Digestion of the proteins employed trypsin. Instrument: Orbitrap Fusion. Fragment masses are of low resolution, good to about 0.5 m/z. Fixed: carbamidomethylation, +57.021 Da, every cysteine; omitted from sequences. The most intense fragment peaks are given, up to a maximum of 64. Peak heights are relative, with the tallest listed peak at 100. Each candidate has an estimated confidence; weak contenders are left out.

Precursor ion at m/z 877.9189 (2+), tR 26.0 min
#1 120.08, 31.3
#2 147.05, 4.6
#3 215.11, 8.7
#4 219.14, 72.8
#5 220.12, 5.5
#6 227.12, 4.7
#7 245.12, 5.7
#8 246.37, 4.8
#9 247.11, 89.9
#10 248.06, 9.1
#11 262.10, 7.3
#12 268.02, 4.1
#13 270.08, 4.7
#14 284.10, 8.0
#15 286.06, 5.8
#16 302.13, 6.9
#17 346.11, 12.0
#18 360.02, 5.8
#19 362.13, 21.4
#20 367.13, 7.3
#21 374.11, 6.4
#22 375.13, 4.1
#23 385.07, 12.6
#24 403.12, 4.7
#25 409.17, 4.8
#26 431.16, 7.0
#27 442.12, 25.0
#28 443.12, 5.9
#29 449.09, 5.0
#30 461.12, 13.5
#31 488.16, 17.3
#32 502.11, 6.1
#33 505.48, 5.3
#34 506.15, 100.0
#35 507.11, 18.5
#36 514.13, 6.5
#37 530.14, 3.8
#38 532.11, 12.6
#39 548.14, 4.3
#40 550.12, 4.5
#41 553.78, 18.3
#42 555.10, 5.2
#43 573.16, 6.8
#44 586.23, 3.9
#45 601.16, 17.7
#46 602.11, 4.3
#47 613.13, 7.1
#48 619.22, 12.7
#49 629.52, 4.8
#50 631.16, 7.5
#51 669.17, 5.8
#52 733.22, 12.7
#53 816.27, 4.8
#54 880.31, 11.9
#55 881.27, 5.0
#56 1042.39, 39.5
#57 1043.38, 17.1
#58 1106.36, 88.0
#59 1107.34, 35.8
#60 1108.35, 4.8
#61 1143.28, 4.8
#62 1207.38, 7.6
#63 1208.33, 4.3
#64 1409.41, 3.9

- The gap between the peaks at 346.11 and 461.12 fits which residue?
  Spacing 115.01 -> aspartate (D), residue mass 115.03.

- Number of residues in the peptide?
  15 residues in total.

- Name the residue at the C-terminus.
  K = lysine.

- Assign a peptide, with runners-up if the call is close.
  VFVDSTPEFNLPM[Oxidation]DK - 0.99

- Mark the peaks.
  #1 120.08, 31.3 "imm(F)"
#2 147.05, 4.6 "y1"
#3 215.11, 8.7 "?"
#4 219.14, 72.8 "a2"
#5 220.12, 5.5 "?"
#6 227.12, 4.7 "?"
#7 245.12, 5.7 "?"
#8 246.37, 4.8 "?"
#9 247.11, 89.9 "b2"
#10 248.06, 9.1 "?"
#11 262.10, 7.3 "y2"
#12 268.02, 4.1 "?"
#13 270.08, 4.7 "?"
#14 284.10, 8.0 "?"
#15 286.06, 5.8 "?"
#16 302.13, 6.9 "?"
#17 346.11, 12.0 "b3"
#18 360.02, 5.8 "?"
#19 362.13, 21.4 "?"
#20 367.13, 7.3 "?"
#21 374.11, 6.4 "?"
#22 375.13, 4.1 "?"
#23 385.07, 12.6 "?"
#24 403.12, 4.7 "?"
#25 409.17, 4.8 "y3"
#26 431.16, 7.0 "?"
#27 442.12, 25.0 "?"
#28 443.12, 5.9 "?"
#29 449.09, 5.0 "?"
#30 461.12, 13.5 "b4"
#31 488.16, 17.3 "y4-H2O"
#32 502.11, 6.1 "?"
#33 505.48, 5.3 "?"
#34 506.15, 100.0 "y4"
#35 507.11, 18.5 "y4 M+1"
#36 514.13, 6.5 "?"
#37 530.14, 3.8 "b5-H2O"
#38 532.11, 12.6 "?"
#39 548.14, 4.3 "b5"
#40 550.12, 4.5 "?"
#41 553.78, 18.3 "y9++"
#42 555.10, 5.2 "?"
#43 573.16, 6.8 "?"
#44 586.23, 3.9 "?"
#45 601.16, 17.7 "y5-H2O"
#46 602.11, 4.3 "?"
#47 613.13, 7.1 "?"
#48 619.22, 12.7 "y5"
#49 629.52, 4.8 "?"
#50 631.16, 7.5 "b6-H2O"
#51 669.17, 5.8 "?"
#52 733.22, 12.7 "y6"
#53 816.27, 4.8 "?"
#54 880.31, 11.9 "y7"
#55 881.27, 5.0 "y7 M+1"
#56 1042.39, 39.5 "?"
#57 1043.38, 17.1 "?"
#58 1106.36, 88.0 "y9"
#59 1107.34, 35.8 "y9 M+1"
#60 1108.35, 4.8 "?"
#61 1143.28, 4.8 "?"
#62 1207.38, 7.6 "y10"
#63 1208.33, 4.3 "y10 M+1"
#64 1409.41, 3.9 "y12"

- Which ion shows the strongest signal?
  What appears at m/z 506.15 is y4, namely the last 4 residues (PMDK), charge 1+.

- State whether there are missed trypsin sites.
  No site was missed.

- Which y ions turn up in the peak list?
  y1, y2, y3, y4, y5, y6, y7, y9, y10 and y12.

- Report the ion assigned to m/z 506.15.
  m/z 506.15, ion y4, the last 4 residues (PMDK), charge 1+.